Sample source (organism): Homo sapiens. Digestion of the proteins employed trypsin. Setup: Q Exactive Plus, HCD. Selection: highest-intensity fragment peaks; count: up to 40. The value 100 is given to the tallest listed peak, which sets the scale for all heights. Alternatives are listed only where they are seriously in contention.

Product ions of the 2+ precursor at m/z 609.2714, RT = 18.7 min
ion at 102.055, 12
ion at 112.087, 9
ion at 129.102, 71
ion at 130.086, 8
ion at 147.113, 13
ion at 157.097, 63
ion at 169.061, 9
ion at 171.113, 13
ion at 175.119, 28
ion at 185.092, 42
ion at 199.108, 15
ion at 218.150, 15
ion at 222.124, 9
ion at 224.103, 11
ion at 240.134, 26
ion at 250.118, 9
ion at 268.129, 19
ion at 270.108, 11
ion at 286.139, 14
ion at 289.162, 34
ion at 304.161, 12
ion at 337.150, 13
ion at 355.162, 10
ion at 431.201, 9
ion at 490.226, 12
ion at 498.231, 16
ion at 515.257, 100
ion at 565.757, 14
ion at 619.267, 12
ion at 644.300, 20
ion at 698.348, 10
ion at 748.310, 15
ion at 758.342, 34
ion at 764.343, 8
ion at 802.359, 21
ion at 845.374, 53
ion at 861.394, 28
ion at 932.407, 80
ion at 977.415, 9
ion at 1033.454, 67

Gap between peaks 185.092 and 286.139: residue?
The gap equals 101.047 and corresponds to threonine (T), which has a residue mass of 101.048.

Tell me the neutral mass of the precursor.
By the relation M = (m/z − 1.00728) × 2, M is 1216.528 Da.

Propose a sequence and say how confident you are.
SPTSSNEPENR [secure]

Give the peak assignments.
515.257  y4+
932.407  y8+
1033.454  y9+
157.097  a2+
845.374  y7+
185.092  b2+
289.162  y2+
758.342  y6+
175.119  y1+
644.300  y5+
268.129  b3-H2O+
498.231  y4-NH3+
199.108  PT internal
565.757  y10++
286.139  b3+
171.113  PT-CO internal
102.055  imm(E)
355.162  b4-H2O+
112.087  imm(R-NH3)

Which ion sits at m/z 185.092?
The peak at m/z 185.092 belongs to b2+, i.e. the first 2 residues (SP), charge 1+.

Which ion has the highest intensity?
Ion: y4+. m/z: 515.257. Corresponds to the last 4 residues (PENR), charge 1+.

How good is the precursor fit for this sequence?
Referenced to the computed m/z of 609.2733, the error is -3.1 ppm.

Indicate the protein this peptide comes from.
E3 ubiquitin-protein ligase TRIM36 (TRIM36, Q9NQ86), residues 648 to 658.